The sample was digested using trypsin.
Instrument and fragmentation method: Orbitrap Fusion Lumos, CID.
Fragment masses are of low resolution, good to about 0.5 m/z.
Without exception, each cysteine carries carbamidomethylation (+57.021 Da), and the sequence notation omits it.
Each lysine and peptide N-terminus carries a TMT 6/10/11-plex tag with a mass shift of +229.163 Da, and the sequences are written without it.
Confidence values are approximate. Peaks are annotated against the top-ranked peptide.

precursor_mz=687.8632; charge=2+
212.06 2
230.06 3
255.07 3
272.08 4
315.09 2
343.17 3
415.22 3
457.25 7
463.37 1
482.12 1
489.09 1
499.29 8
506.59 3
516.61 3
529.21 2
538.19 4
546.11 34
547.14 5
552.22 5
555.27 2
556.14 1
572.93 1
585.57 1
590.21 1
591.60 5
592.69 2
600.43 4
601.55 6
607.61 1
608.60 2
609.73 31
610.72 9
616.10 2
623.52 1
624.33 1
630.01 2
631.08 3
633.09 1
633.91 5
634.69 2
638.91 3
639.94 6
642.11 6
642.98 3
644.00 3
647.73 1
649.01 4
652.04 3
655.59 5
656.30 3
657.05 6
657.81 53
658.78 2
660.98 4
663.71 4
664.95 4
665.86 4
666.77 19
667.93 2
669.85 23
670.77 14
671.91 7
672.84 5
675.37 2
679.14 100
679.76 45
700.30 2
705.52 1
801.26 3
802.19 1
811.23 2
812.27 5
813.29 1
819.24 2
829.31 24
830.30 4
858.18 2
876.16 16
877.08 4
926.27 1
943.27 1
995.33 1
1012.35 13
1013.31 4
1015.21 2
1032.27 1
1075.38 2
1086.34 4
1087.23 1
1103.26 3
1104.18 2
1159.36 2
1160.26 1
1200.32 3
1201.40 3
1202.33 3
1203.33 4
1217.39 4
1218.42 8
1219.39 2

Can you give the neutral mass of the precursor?
That works out to 1373.712 Da: (m/z − 1.00728) × 2.

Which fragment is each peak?
272.08 = y2 | 546.11 = y5 | 819.24 = y8 | 876.16 = y9 | 343.17 = b1 | 499.29 = b2 | 700.30 = b5 | 829.31 = b6 | 255.07 = y2-NH3 | 538.19 = b3-H2O | 812.27 = b6-NH3 | 1086.34 = b9-NH3 | 679.14 = parent-H2O^2 | 679.76 = parent-NH3^2 | 547.14 = y5 isotope | 813.29 = b6-NH3 isotope | 830.30 = b6 isotope | 877.08 = y9 isotope | 1087.23 = b9-NH3 isotope

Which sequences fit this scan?
IRGGSEGGCPR (confident, 99%)

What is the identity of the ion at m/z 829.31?
The signal at m/z 829.31 is annotated b6: the first 6 residues (IRGGSE), charge 1+.